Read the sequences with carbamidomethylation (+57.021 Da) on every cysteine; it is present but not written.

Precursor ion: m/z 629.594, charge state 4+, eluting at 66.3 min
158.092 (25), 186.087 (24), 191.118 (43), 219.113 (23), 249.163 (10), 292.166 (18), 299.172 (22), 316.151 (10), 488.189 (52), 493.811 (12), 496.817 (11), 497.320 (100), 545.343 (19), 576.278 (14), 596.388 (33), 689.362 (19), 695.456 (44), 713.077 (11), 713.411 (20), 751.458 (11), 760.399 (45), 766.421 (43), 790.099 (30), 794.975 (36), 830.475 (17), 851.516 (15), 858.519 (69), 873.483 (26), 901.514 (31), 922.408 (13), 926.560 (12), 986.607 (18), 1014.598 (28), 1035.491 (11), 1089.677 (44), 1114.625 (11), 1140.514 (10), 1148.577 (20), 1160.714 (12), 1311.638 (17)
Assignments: 497.320 y(4), 249.163 y(4)(2+), 596.388 y(5), 695.456 y(6), 858.519 y(7), 986.607 y(8), 493.811 y(8)(2+), 713.077 y(17)(3+), 766.421 y(18)(3+), 790.099 y(19)(3+), 219.113 b(2), 1140.514 b(9), 158.092 y(1)-NH3, 191.118 a(2), 292.166 internal YK, 713.411 y(17)(3+) 13C
Suggested sequence: FACFERTVELLYKYVVPKPR
Reliability: 0.90
Modifications: only the fixed ones
Chemical formula: C119H183N29O29S
Bond coverage: 9 of 19
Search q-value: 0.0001
Source protein: Phosphate carrier protein, mitochondrial (Mpcp2, Q9XZE4)
Residues: 232-251
Residues the ladder does not order: F4-E9, L10-Y12, P17-R20

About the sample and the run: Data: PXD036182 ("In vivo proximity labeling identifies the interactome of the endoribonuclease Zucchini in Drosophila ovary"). Species sampled: Drosophila melanogaster. Digest: trypsin. The fragmentation method was HCD, and the measurements were made on Orbitrap Eclipse.